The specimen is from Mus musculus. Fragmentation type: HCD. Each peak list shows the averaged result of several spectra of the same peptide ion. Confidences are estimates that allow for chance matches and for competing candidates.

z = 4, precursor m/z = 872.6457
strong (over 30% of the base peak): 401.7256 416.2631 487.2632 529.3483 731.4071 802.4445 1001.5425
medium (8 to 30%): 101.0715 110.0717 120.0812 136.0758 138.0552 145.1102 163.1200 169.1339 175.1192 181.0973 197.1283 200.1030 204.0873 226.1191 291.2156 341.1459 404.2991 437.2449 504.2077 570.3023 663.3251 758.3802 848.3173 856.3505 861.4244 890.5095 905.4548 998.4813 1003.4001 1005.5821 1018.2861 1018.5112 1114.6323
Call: [+144.1021]-TVAISDAAQLPQDYC[+57.0215]TT[+79.9663]PGGTLFSTT[+79.9663]PGGTR
P(correct): 60%
Other contenders: [+144.1021]-TVAISDAAQLPQDYC[+57.0215]T[+79.9663]TPGGTLFSTT[+79.9663]PGGTR (confidence 15%); [+144.1021]-TVAISDAAQLPQDYC[+57.0215]TTPGGT[+79.9663]LFSTT[+79.9663]PGGTR (confidence 10%); anything else (confidence 15%)
The site of the modification is ambiguous.
Fragment assignments (first sequence):
- 487.2632: y_5
- 802.4445: b_7
- 731.4071: b_6
- 416.2631: b_3
- 529.3483: b_4
- 1001.5425: b_9
- 341.1459: PQD internal
- 120.0812: imm. F
- 226.1191: PQ internal
- 101.0715: imm. Q
- 856.3505: y_8
- 136.0758: imm. Y
- 570.3023: y_6-H3PO4
- 200.1030: AQ internal
- 905.4548: y_9-H3PO4
- 758.3802: y_8-H3PO4
- 504.2077: PQDY internal
- 1114.6323: b_10
- 175.1192: y_1
- 145.1102: cleaved tag